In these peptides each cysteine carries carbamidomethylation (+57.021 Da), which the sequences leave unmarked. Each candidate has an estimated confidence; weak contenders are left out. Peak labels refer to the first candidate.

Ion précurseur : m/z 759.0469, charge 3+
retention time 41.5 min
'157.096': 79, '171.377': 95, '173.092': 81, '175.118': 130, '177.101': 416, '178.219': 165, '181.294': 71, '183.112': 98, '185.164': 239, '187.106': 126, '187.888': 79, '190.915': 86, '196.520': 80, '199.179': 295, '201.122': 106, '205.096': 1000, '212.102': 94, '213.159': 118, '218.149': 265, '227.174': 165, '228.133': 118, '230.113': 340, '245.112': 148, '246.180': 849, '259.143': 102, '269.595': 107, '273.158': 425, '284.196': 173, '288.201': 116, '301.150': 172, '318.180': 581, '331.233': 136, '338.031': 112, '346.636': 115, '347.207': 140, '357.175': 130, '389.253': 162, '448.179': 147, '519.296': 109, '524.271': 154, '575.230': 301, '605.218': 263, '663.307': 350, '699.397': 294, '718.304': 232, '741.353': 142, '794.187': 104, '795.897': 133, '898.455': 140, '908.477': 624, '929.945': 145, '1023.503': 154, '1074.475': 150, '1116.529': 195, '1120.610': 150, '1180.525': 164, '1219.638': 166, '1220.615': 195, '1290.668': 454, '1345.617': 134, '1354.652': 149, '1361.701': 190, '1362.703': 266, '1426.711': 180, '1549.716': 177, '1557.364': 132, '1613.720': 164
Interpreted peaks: y2 246.18 | y4 524.27 | y7 908.48 | y8 1023.50 | y11 1354.65 | y16²⁺ 929.95 | b2 205.10 | b3 318.18 | y11-CH4SO 1290.67 | y12-CH4SO 1361.70 | a2 177.10 | internal-TQA 301.15 | y12-CH4SO 13C 1362.70
Peptide: FGLVGFTQAAM[Oxidation]LDLRDYDVK (90%)
Formula: C103H159N25O31S
Calculated mass: 2274.1355 Da
Error: -7.3 ppm
Matched intensity: 37%
Bond coverage: 8 of 19
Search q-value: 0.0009
Source protein: Short-chain dehydrogenase/reductase SDR (Fjoh_3826, A5FD86)
Species: Flavobacterium johnsoniae
Neutral mass: 2274.119 Da
Order taken from the database: F1-G2, G5-A9, A10-L12, L14-D16, Y17-D18, V19-K20

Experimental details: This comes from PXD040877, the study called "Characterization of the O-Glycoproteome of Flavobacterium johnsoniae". The sample was taken from Flavobacterium johnsoniae UW101. Experimental condition: strain: UW101; material: soluble fraction; extract: SDS-PAGE gel bands, trypsin digest. Protein digestion was performed with trypsin. Spectra from Orbitrap Fusion Lumos.